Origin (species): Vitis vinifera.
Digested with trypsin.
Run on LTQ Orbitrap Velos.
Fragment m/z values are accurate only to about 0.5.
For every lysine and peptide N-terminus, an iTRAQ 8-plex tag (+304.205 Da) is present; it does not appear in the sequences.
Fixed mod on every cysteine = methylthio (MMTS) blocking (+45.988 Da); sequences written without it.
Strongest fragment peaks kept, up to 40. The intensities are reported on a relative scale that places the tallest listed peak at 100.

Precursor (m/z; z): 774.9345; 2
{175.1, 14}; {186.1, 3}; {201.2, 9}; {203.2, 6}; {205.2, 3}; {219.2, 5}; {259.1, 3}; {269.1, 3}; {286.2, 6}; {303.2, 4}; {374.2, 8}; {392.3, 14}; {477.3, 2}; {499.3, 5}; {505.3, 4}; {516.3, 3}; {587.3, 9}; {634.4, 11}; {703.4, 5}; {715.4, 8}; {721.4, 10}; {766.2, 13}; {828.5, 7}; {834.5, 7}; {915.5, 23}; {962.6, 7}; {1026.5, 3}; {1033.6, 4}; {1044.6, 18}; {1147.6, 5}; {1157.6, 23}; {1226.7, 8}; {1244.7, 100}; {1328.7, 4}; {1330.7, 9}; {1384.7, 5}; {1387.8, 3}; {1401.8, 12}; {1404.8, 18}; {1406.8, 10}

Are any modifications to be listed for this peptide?
No, there is none to report.

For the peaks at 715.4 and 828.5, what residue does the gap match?
The match is leucine or isoleucine (L/I): gap 113.1, residue mass 113.1.

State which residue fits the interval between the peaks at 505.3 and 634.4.
It works out to 129.1, which fits glutamate (E) (residue mass 129.0).

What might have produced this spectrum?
{"SLESLQANVQR": "99%"}

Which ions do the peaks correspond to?
m/z 175.1: y1
m/z 303.2: y2
m/z 516.3: y4
m/z 587.3: y5
m/z 715.4: y6
m/z 828.5: y7
m/z 915.5: y8
m/z 1044.6: y9
m/z 1157.6: y10
m/z 392.3: b1
m/z 505.3: b2
m/z 634.4: b3
m/z 721.4: b4
m/z 834.5: b5
m/z 962.6: b6
m/z 1033.6: b7
m/z 1147.6: b8
m/z 286.2: y2-NH3
m/z 499.3: y4-NH3
m/z 1026.5: y9-H2O
m/z 703.4: b4-H2O
m/z 477.3: a2
m/z 766.2: precursor-H2O²⁺

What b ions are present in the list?
b1, b2, b3, b4, b5, b6, b7 and b8.

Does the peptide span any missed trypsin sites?
It has none.